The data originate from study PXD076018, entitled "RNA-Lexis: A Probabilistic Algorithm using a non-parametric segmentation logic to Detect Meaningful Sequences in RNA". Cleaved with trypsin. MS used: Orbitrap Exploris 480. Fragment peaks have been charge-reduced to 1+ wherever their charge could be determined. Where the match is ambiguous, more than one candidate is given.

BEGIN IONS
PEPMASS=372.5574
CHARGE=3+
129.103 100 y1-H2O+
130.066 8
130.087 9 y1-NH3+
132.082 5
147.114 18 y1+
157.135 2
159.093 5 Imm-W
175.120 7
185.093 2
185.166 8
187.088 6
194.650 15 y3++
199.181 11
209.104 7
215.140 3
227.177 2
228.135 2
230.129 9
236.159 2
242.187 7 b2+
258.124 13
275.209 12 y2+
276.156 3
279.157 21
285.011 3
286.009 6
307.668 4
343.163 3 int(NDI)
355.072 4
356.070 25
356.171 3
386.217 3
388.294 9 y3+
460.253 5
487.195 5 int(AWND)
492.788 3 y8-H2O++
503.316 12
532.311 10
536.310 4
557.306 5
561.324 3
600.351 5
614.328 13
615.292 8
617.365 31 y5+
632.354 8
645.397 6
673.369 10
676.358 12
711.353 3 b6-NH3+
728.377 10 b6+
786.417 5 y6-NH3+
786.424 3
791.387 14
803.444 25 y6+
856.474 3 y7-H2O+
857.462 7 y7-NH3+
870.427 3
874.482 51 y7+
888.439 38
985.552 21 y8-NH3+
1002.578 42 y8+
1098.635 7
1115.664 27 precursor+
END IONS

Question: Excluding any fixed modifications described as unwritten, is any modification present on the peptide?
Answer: Modifications to report: none.

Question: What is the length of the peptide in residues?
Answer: 9 residues in total.

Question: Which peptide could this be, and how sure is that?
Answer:
  LKAWNDIKK | near certain, 99%

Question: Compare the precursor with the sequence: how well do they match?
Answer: Calc. m/z 372.5572, error +0.4 ppm.